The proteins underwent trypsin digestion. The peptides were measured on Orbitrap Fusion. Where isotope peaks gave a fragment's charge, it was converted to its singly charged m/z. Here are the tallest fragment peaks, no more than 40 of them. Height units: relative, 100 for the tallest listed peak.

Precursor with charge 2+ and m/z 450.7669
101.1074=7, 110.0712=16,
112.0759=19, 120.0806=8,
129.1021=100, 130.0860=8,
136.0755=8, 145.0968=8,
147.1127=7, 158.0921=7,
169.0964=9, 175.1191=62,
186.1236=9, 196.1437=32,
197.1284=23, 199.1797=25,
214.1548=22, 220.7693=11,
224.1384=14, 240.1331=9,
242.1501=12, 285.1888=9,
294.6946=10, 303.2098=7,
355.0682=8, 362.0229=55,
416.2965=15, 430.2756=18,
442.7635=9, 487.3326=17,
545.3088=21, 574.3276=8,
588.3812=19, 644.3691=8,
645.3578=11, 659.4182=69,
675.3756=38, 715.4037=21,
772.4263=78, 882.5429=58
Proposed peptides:
1. KGAVDAALR [99%]
Modifications: none
Formula: C38H69N13O12
Theoretical neutral mass: 899.5189 Da
Mass error: +0.4 ppm
Matched intensity: 28%
Bond coverage: 6 of 8
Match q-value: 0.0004
Order not shown by the fragments: A6-L8
Peak identities: 101.11 = a1 | 158.09 = y1-NH3 | 169.10 = b2-NH3 | 175.12 = y1 | 186.12 = b2 | 240.13 = b3-NH3 | 430.28 = y4 | 545.31 = y5 | 644.37 = y6 | 715.40 = y7 | 772.43 = y8